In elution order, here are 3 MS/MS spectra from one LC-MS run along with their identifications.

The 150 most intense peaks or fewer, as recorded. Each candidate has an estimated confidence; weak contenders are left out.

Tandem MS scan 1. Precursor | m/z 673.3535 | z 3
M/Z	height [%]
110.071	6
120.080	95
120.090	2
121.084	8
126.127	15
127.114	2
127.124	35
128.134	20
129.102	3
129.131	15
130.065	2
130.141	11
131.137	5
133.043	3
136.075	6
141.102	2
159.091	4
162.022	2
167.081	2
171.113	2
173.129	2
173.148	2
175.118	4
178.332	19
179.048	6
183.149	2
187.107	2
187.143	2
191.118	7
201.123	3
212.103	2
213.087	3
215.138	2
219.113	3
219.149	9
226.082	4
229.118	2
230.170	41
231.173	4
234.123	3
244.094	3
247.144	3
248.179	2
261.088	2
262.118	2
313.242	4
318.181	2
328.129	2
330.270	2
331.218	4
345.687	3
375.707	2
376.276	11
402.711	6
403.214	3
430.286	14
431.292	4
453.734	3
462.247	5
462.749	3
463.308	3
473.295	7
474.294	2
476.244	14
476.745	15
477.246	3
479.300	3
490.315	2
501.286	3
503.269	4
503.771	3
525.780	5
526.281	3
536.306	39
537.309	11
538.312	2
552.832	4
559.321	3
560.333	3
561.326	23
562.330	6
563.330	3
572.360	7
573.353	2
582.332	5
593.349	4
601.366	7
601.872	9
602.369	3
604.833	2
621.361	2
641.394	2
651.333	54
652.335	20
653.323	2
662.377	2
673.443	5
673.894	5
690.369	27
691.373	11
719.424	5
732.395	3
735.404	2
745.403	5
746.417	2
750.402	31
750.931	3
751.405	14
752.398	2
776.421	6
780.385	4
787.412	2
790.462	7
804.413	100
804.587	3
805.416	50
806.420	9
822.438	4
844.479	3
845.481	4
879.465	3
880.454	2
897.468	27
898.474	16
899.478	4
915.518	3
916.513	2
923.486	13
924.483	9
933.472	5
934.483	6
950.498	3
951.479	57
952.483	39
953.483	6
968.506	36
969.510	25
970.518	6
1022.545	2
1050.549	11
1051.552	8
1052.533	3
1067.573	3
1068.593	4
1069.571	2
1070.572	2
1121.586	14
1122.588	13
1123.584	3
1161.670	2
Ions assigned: y1 +C[+57.0215] at 179.05 | y2 +K[+229.1629] at 536.31 | y3 +D at 651.33 | y4 +V at 750.40 | y4^2+ at 375.71 | y5 +F at 897.47 | y6 +A at 968.51 | y7 +V at 1067.57 | b1 +[+229.1629]-T at 331.22 | b2 +V at 430.29 | b3 +M at 561.33 | b4 +E at 690.37 | b5 +N at 804.41 | b6 +F at 951.48 | b7 +V at 1050.55 | b8 +A at 1121.59 | y4-H2O at 732.40 | y5-H2O at 879.47 | y6-H2O at 950.50 | y6-NH3^2+ at 476.24 | y7-NH3^2+ at 525.78 | b6-H2O at 933.47 | a4 at 662.38 | a5 at 776.42 | a6 at 923.49 | internal-VA at 171.11 | internal-AF-CO at 191.12 | internal-AF at 219.11 | internal-FV-CO at 219.15 | internal-EN-H2O at 226.08 | internal-NF-CO at 234.12 | internal-EN at 244.09 | internal-FV at 247.14 | internal-NF at 262.12 | internal-FVA at 318.18 | internal-DK[+229.1629] at 473.30 | internal-VDK[+229.1629] at 572.36 | internal-FVDK[+229.1629] at 719.42 | imm. F at 120.08 | imm. C(cam) at 133.04 | tag ion at 230.17 | tag reporter at 126.13 | tag reporter at 127.12 | tag reporter at 128.13 | tag reporter at 129.13 | tag reporter at 130.14 | tag reporter at 131.14 | imm. F isotope at 121.08 | tag ion isotope at 231.17 | b2 isotope at 431.29 | internal-DK[+229.1629] isotope at 474.29 | y6-NH3^2+ isotope at 476.75 | y6-NH3^2+ 2nd isotope at 477.25 | y7-NH3^2+ isotope at 526.28 | y2 isotope at 537.31 | y2 2nd isotope at 538.31 | b3 isotope at 562.33 | b3 2nd isotope at 563.33 | y3 isotope at 652.34 | b4 isotope at 691.37 | y4 isotope at 751.41 | b5 isotope at 805.42 | b5 2nd isotope at 806.42 | y5 isotope at 898.47 | y5 2nd isotope at 899.48 | a6 isotope at 924.48 | b6 isotope at 952.48 | b6 2nd isotope at 953.48 | y6 isotope at 969.51 | y6 2nd isotope at 970.52 | b7 isotope at 1051.55 | b8 isotope at 1122.59 | b8 2nd isotope at 1123.58
Best candidate: [+229.1629]-TVMENFVAFVDK[+229.1629]C[+57.0215]
Estimated confidence: very high, 99%
Other candidates: none
Monoisotopic mass: 2017.0419 Da
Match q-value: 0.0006
Organism: Bos taurus
Precursor neutral mass: 2017.039 Da

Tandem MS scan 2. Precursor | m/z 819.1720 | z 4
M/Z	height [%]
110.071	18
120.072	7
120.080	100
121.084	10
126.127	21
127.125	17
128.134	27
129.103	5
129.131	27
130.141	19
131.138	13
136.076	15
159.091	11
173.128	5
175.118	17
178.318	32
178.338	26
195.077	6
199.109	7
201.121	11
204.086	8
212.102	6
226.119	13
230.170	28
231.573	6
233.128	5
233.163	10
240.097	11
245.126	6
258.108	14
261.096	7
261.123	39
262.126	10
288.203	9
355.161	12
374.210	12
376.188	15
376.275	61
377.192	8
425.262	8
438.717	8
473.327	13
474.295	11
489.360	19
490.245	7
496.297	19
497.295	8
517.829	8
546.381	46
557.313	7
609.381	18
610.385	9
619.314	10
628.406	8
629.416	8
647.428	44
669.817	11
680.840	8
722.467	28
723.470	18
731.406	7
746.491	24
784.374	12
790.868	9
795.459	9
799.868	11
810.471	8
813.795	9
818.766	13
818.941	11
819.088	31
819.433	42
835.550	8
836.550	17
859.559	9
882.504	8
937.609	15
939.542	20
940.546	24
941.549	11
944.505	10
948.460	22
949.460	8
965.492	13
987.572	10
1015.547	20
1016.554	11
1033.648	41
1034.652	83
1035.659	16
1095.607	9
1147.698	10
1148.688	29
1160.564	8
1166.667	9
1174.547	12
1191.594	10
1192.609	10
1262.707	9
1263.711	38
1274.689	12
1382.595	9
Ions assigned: y1 +K[+229.1629] at 376.28 | y2 +I at 489.36 | y3 +G at 546.38 | y4 +T at 647.43 | y5 +V at 746.49 | b5 at 557.31 | b9 at 965.49 | b11 +PE at 1191.59 | b12^2+ +F at 669.82 | b14^2+ +ME at 799.87 | y4-H2O at 629.42 | b8-H2O^2+ at 438.72 | b9-NH3 at 948.46 | b11-NH3 at 1174.55 | b14-H2O^2+ at 790.87 | imm. H at 110.07 | imm. F at 120.08 | tag ion at 230.17 | tag reporter at 126.13 | tag reporter at 127.13 | tag reporter at 128.13 | tag reporter at 129.13 | tag reporter at 130.14 | tag reporter at 131.14 | imm. F isotope at 121.08 | b9-NH3 isotope at 949.46
Best candidate: QFAPIHAEAPEFMEMSVEQEILVTGIK[+229.1629]
Estimated confidence: high, 90%
Other candidates: none
Monoisotopic mass: 3272.6664 Da
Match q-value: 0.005
Organism: Homo sapiens
Precursor neutral mass: 3272.659 Da

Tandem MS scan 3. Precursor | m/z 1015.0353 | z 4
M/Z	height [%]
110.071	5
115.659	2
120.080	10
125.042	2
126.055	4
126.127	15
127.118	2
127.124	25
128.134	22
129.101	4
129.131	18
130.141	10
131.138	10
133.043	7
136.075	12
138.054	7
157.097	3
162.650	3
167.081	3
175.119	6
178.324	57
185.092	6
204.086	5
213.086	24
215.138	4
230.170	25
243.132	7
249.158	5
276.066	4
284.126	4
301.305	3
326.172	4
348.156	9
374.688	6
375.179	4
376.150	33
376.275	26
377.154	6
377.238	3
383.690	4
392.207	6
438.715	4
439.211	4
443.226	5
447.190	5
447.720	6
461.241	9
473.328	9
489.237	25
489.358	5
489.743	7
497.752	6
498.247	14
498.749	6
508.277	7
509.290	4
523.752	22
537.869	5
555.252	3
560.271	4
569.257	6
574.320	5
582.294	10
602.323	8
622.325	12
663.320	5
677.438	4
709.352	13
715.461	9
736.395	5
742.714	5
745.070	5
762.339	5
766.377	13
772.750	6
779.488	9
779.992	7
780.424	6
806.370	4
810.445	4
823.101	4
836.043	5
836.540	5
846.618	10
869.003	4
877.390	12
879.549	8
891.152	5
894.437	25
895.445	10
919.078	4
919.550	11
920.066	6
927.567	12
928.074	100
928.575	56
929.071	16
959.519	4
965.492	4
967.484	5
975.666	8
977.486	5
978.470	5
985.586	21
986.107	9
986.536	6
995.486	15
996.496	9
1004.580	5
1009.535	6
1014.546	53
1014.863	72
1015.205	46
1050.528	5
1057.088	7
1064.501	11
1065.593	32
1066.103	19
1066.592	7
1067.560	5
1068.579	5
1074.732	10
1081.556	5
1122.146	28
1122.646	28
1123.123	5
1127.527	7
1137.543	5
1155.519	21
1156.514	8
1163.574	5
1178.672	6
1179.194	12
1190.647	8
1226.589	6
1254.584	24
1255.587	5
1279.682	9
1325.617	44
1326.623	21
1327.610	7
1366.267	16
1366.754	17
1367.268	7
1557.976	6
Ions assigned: y1 +K[+229.1629] at 376.28 | y2 +L at 489.36 | y3 +K[+229.1629] at 846.62 | y4 +E at 975.67 | y5 +V at 1074.73 | y5^2+ at 537.87 | y8^2+ +NQI at 715.46 | y9 +Q at 1557.98 | y9^2+ at 779.49 | y10^2+ +I at 836.04 | y11^2+ +S at 879.55 | y12^2+ +P at 928.07 | y13^2+ +D at 985.59 | y14^2+ +C[+57.0215] at 1065.59 | y15^2+ +L at 1122.15 | y16^2+ +I at 1178.67 | y19^2+ +PDY at 1366.27 | b1 +[+229.1629]-F at 377.24 | b2 +M at 508.28 | b3 +N at 622.33 | b4 +S at 709.35 | b5 +G at 766.38 | b6 +Q at 894.44 | b7 +T at 995.49 | b8 +C[+57.0215] at 1155.52 | b9 +V at 1254.58 | b10 +A at 1325.62 | y12-H2O^2+ at 919.08 | y12-NH3^2+ at 919.55 | y14-NH3^2+ at 1057.09 | b7-H2O at 977.49 | b7-NH3 at 978.47 | a7 at 967.48 | a9 at 1226.59 | internal-PS-CO at 157.10 | internal-PS-H2O at 167.08 | internal-PS at 185.09 | internal-PD at 213.09 | internal-C[+57.0215]D at 276.07 | internal-APD at 284.13 | internal-PDY at 376.15 | internal-SIQN at 443.23 | internal-APDY at 447.19 | internal-PDYI at 489.24 | internal-PDYIL at 602.32 | imm. F at 120.08 | imm. C(cam) at 133.04 | imm. Y at 136.08 | tag ion at 230.17 | tag reporter at 126.13 | tag reporter at 127.12 | tag reporter at 128.13 | tag reporter at 129.13 | tag reporter at 130.14 | tag reporter at 131.14 | internal-PDY isotope at 377.15 | y9^2+ isotope at 779.99 | y10^2+ isotope at 836.54 | b6 isotope at 895.45 | y12^2+ isotope at 928.58 | y12^2+ 2nd isotope at 929.07 | b7 isotope at 996.50 | y14^2+ isotope at 1066.10 | y15^2+ isotope at 1122.65 | b8 isotope at 1156.51 | b9 isotope at 1255.59 | b10 isotope at 1326.62
Best candidate: [+229.1629]-FMNSGQTC[+57.0215]VAPDYILC[+57.0215]DPSIQNQIVEK[+229.1629]LK[+229.1629] as its M+1 isotope
Estimated confidence: very high, 99%
Other candidates: none
Monoisotopic mass: 4055.1139 Da
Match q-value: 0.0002
Organism: Homo sapiens
Precursor neutral mass: 4056.112 Da (M+1 peak)

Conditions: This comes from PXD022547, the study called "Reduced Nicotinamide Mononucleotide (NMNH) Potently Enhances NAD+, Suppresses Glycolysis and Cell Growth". The sample was prepared from Homo sapiens. Sample details: material: cultured cells. Proteins were proteolysed with trypsin. Instrument: Orbitrap Fusion Lumos; fragmentation: HCD.